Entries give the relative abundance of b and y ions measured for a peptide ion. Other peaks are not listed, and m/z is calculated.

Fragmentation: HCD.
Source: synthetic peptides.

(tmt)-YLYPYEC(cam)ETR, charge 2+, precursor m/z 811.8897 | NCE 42
Mz 175.119 Int 440 y(1)
Mz 276.167 Int 610 y(2)
Mz 393.234 Int 1000 b(1)
Mz 405.209 Int 50 y(3)
Mz 506.318 Int 560 b(2)
Mz 565.240 Int 150 y(4)
Mz 669.381 Int 350 b(3)
Mz 694.282 Int 20 y(5)
Mz 857.346 Int 30 y(6)
Mz 929.497 Int 40 b(5)
Mz 954.399 Int 140 y(7)
Mz 1058.540 Int 20 b(6)
Mz 1117.462 Int 50 y(8)
Mz 1230.546 Int 40 y(9)
Mz 1448.661 Int 10 b(9)

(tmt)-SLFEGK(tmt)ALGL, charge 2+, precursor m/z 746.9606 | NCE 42
Mz 132.102 Int 10 y(1)
Mz 189.123 Int 30 y(2)
Mz 317.202 Int 1000 b(1)
Mz 430.286 Int 630 b(2)
Mz 560.842 Int 510 b(6)^2+
Mz 577.355 Int 400 b(3)
Mz 596.361 Int 430 b(7)^2+
Mz 652.903 Int 180 b(8)^2+
Mz 681.413 Int 80 b(9)^2+
Mz 706.397 Int 420 b(4)
Mz 730.502 Int 70 y(5)
Mz 763.419 Int 170 b(5)
Mz 787.524 Int 270 y(6)
Mz 916.567 Int 120 y(7)
Mz 1063.635 Int 120 y(8)
Mz 1120.677 Int 40 b(6)
Mz 1176.719 Int 70 y(9)

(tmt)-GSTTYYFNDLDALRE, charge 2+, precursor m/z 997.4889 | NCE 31
Mz 287.192 Int 110 b(1)
Mz 304.162 Int 60 y(2)
Mz 374.224 Int 130 b(2)
Mz 417.246 Int 50 y(3)
Mz 475.271 Int 150 b(3)
Mz 488.283 Int 1000 y(4)
Mz 576.319 Int 220 b(4)
Mz 603.310 Int 70 y(5)
Mz 716.394 Int 550 y(6)
Mz 739.382 Int 260 b(5)
Mz 831.421 Int 40 y(7)
Mz 902.446 Int 240 b(6)
Mz 923.962 Int 110 b(14)^2+
Mz 945.464 Int 60 y(8)
Mz 1049.514 Int 90 b(7)
Mz 1092.532 Int 70 y(9)
Mz 1163.557 Int 30 b(8)
Mz 1255.595 Int 50 y(10)
Mz 1278.584 Int 160 b(9)
Mz 1391.668 Int 10 b(10)
Mz 1418.659 Int 30 y(11)
Mz 1506.695 Int 70 b(11)
Mz 1519.706 Int 20 y(12)

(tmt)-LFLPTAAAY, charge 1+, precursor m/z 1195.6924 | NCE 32
Mz 343.254 Int 280 b(1)
Mz 490.323 Int 850 b(2)
Mz 593.293 Int 110 y(6)
Mz 603.407 Int 1000 b(3)
Mz 700.460 Int 30 b(4)
Mz 706.377 Int 20 y(7)
Mz 801.507 Int 180 b(5)
Mz 872.544 Int 240 b(6)
Mz 943.581 Int 270 b(7)
Mz 1014.619 Int 180 b(8)

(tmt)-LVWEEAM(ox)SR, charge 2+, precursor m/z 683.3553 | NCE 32
Mz 175.119 Int 380 y(1)
Mz 262.151 Int 200 y(2)
Mz 343.254 Int 1000 b(1)
Mz 409.186 Int 10 y(3)
Mz 442.323 Int 790 b(2)
Mz 480.223 Int 190 y(4)
Mz 609.266 Int 130 y(5)
Mz 628.402 Int 290 b(3)
Mz 738.309 Int 80 y(6)
Mz 757.445 Int 520 b(4)
Mz 886.487 Int 610 b(5)
Mz 924.388 Int 240 y(7)
Mz 957.524 Int 400 b(6)
Mz 1023.456 Int 220 y(8)
Mz 1104.560 Int 50 b(7)
Mz 1191.592 Int 40 b(8)

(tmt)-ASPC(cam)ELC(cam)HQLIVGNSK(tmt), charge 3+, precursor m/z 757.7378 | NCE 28
Mz 301.207 Int 50 b(1)
Mz 376.276 Int 90 y(1)
Mz 388.239 Int 50 b(2)
Mz 463.308 Int 80 y(2)
Mz 577.351 Int 110 y(3)
Mz 592.773 Int 220 b(8)^2+
Mz 612.867 Int 80 y(9)^2+
Mz 634.372 Int 590 y(4)
Mz 645.323 Int 20 b(4)
Mz 656.802 Int 1000 b(9)^2+
Mz 692.882 Int 40 y(10)^2+
Mz 713.344 Int 920 b(10)^2+
Mz 733.441 Int 600 y(5)
Mz 749.424 Int 50 y(11)^2+
Mz 769.886 Int 570 b(11)^2+
Mz 774.365 Int 100 b(5)
Mz 819.421 Int 260 b(12)^2+
Mz 846.525 Int 310 y(6)
Mz 847.931 Int 30 b(13)^2+
Mz 887.449 Int 100 b(6)
Mz 904.953 Int 30 b(14)^2+
Mz 948.469 Int 20 b(15)^2+
Mz 959.609 Int 200 y(7)
Mz 986.003 Int 20 y(15)^2+
Mz 1047.480 Int 130 b(7)
Mz 1087.667 Int 60 y(8)
Mz 1184.539 Int 30 b(8)

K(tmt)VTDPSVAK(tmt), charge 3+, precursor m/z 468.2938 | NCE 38
Mz 365.737 Int 90 y(5)^2+
Mz 376.276 Int 440 y(1)
Mz 447.313 Int 1000 y(2)
Mz 457.334 Int 290 b(2)
Mz 546.381 Int 310 y(3)
Mz 558.381 Int 140 b(3)
Mz 633.413 Int 380 y(4)
Mz 673.408 Int 630 b(4)
Mz 730.466 Int 90 y(5)
Mz 857.493 Int 60 b(6)

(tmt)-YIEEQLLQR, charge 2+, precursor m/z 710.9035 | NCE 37
Mz 175.119 Int 690 y(1)
Mz 303.178 Int 110 y(2)
Mz 393.234 Int 580 b(1)
Mz 416.262 Int 110 y(3)
Mz 506.318 Int 320 b(2)
Mz 529.346 Int 80 y(4)
Mz 635.360 Int 460 b(3)
Mz 657.404 Int 310 y(5)
Mz 764.403 Int 520 b(4)
Mz 786.447 Int 310 y(6)
Mz 892.461 Int 1000 b(5)
Mz 915.489 Int 300 y(7)
Mz 1005.545 Int 520 b(6)
Mz 1028.573 Int 450 y(8)
Mz 1118.630 Int 170 b(7)

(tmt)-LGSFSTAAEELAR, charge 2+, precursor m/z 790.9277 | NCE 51
Mz 175.119 Int 1000 y(1)
Mz 246.156 Int 170 y(2)
Mz 343.254 Int 350 b(1)
Mz 359.240 Int 200 y(3)
Mz 400.276 Int 300 b(2)
Mz 487.308 Int 600 b(3)
Mz 488.283 Int 130 y(4)
Mz 617.325 Int 20 y(5)
Mz 634.376 Int 280 b(4)
Mz 688.362 Int 30 y(6)
Mz 721.408 Int 250 b(5)
Mz 759.400 Int 40 y(7)
Mz 822.456 Int 190 b(6)
Mz 860.447 Int 10 y(8)
Mz 893.493 Int 120 b(7)
Mz 947.479 Int 10 y(9)
Mz 964.530 Int 40 b(8)
Mz 1093.573 Int 20 b(9)

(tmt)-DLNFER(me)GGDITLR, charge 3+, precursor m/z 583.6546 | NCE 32
Mz 175.119 Int 400 y(1)
Mz 288.203 Int 40 y(2)
Mz 337.695 Int 10 y(6)^2+
Mz 345.197 Int 110 b(1)
Mz 389.251 Int 30 y(3)
Mz 451.264 Int 150 y(8)^2+
Mz 458.281 Int 40 b(2)
Mz 502.335 Int 410 y(4)
Mz 509.780 Int 70 b(6)^2+
Mz 538.290 Int 20 b(7)^2+
Mz 566.801 Int 10 b(8)^2+
Mz 572.324 Int 210 b(3)
Mz 589.320 Int 40 y(10)^2+
Mz 617.362 Int 20 y(5)
Mz 624.315 Int 1000 b(9)^2+
Mz 674.383 Int 50 y(6)
Mz 680.857 Int 140 b(10)^2+
Mz 702.883 Int 200 y(12)^2+
Mz 719.393 Int 110 b(4)
Mz 731.380 Int 590 b(11)^2+
Mz 787.922 Int 210 b(12)^2+
Mz 848.435 Int 140 b(5)

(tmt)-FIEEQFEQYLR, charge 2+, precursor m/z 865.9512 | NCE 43
Mz 175.119 Int 900 y(1)
Mz 288.203 Int 130 y(2)
Mz 377.239 Int 1000 b(1)
Mz 451.266 Int 130 y(3)
Mz 490.323 Int 440 b(2)
Mz 579.325 Int 370 y(4)
Mz 619.365 Int 500 b(3)
Mz 708.367 Int 60 y(5)
Mz 748.408 Int 440 b(4)
Mz 855.436 Int 70 y(6)
Mz 876.466 Int 500 b(5)
Mz 983.495 Int 110 y(7)
Mz 1023.535 Int 110 b(6)
Mz 1112.537 Int 120 y(8)
Mz 1152.578 Int 160 b(7)
Mz 1241.580 Int 90 y(9)
Mz 1280.636 Int 50 b(8)
Mz 1354.664 Int 100 y(10)
Mz 1556.783 Int 40 b(10)

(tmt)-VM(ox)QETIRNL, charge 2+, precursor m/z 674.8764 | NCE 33
Mz 329.239 Int 1000 b(1)
Mz 552.308 Int 750 b(7)^2+
Mz 609.329 Int 500 b(8)^2+
Mz 616.378 Int 500 y(5)
Mz 733.375 Int 250 b(4)
Mz 834.423 Int 250 b(5)

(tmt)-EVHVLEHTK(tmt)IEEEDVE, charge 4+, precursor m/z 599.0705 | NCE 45
Mz 148.060 Int 540 y(1)
Mz 247.129 Int 60 y(2)
Mz 298.174 Int 830 b(3)^2+
Mz 347.708 Int 270 b(4)^2+
Mz 358.536 Int 40 b(7)^3+
Mz 359.213 Int 480 b(1)
Mz 392.219 Int 20 b(8)^3+
Mz 404.250 Int 90 b(5)^2+
Mz 458.281 Int 820 b(2)
Mz 468.771 Int 180 b(6)^2+
Mz 511.305 Int 80 b(9)^3+
Mz 537.301 Int 90 b(7)^2+
Mz 548.999 Int 20 b(10)^3+
Mz 587.825 Int 50 b(8)^2+
Mz 592.014 Int 30 b(11)^3+
Mz 595.340 Int 1000 b(3)
Mz 694.409 Int 310 b(4)
Mz 766.453 Int 10 b(9)^2+
Mz 807.493 Int 160 b(5)
Mz 936.535 Int 170 b(6)
Mz 1073.594 Int 10 b(7)

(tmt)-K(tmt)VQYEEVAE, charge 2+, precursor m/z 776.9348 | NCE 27
Mz 148.060 Int 20 y(1)
Mz 219.098 Int 50 y(2)
Mz 318.166 Int 10 y(3)
Mz 489.313 Int 50 b(4)^2+
Mz 553.834 Int 150 b(5)^2+
Mz 587.428 Int 30 b(1)
Mz 618.355 Int 910 b(6)^2+
Mz 667.890 Int 1000 b(7)^2+
Mz 686.497 Int 20 b(2)
Mz 703.408 Int 680 b(8)^2+
Mz 814.555 Int 30 b(3)
Mz 977.618 Int 10 b(4)
Mz 1106.661 Int 20 b(5)
Mz 1235.704 Int 40 b(6)
Mz 1334.772 Int 10 b(7)